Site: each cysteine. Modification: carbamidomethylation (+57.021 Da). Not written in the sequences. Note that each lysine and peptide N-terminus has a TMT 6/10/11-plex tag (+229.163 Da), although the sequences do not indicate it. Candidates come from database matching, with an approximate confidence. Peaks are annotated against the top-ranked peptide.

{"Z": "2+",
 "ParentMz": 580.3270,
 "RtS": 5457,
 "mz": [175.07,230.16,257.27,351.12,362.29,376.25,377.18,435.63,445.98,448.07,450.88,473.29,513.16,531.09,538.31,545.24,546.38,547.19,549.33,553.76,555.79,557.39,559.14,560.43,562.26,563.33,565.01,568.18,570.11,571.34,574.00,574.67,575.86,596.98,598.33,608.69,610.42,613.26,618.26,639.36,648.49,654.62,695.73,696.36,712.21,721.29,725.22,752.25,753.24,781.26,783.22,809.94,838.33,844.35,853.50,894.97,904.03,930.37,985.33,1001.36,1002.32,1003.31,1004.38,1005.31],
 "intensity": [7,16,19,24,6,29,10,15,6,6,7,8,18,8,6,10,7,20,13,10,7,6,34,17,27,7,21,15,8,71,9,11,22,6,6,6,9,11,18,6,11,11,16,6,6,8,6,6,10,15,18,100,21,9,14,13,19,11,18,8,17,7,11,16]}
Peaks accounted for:
  175.07 y1+ +R
  613.26 y5+
  712.21 y6+ +V
  783.22 y7+ +A
  448.07 b2+ +FA
  547.19 b3+ +V
  618.26 b4+ +A
  781.26 b5+ +Y
  838.33 b6+ +G
  985.33 b7+ +F
  571.34 precursor-H2O++
Best candidate: FAVAYGFR
Conf.: 99%
Modified residues: only the fixed ones
Chemical formula: C54[13C]4H83N12[15N]O12
Theoretical neutral mass: 1158.6389 Da
Share of listed intensity explained: 22%
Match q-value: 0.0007
Observed mass: 1158.639 Da

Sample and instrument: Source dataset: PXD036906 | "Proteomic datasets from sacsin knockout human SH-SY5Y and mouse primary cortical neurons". organism=Mus musculus. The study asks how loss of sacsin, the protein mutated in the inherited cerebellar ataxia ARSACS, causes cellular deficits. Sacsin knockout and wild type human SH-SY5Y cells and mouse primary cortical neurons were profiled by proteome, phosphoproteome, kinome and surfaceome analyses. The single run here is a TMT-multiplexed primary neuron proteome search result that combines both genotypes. Peptides were generated by digestion with trypsin. The method of fragmentation was CID. MS2 resolution: low (0.5 m/z tolerance).